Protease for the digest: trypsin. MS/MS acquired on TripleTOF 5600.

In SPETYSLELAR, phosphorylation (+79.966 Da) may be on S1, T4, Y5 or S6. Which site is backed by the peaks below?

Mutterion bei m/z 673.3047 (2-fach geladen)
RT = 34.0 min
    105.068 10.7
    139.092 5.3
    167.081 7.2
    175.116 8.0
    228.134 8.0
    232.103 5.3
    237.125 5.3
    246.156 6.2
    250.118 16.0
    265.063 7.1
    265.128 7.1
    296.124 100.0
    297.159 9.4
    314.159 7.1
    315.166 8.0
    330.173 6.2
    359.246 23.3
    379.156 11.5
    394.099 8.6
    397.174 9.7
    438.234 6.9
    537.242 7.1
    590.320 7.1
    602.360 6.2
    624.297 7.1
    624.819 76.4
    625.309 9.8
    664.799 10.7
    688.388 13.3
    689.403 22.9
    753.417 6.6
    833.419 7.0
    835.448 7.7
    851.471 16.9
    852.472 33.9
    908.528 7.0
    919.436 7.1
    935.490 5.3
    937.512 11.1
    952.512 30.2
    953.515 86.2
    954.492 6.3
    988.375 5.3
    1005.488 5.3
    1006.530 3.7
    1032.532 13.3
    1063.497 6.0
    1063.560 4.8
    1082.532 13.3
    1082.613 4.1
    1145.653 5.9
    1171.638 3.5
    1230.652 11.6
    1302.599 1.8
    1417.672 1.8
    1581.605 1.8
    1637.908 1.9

Take b2 at 265.063, b3 at 394.099 and y8 at 952.512: this evidence fits S1 and not T4. b3 at 394.099, y7 at 851.471 and y8 at 952.512: consistent with S1, not with Y5. S1 fits y6 at 688.388, y7 at 851.471 and y8 at 952.512; the alternative, S6, fails to. The residue carrying it is S1: S(ph)PETYSLELAR.

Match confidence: 99%
Identified fragments: 167.081 [b2-H3PO4] | 175.116 [y1] | 246.156 [y2] | 265.063 [b2] | 296.124 [b3-H3PO4] | 359.246 [y3] | 394.099 [b3] | 397.174 [b4-H3PO4] | 664.799 [p-NH3++] | 688.388 [y6] | 851.471 [y7] | 935.490 [y8-NH3] | 952.512 [y8] | 1063.560 [y9-H2O]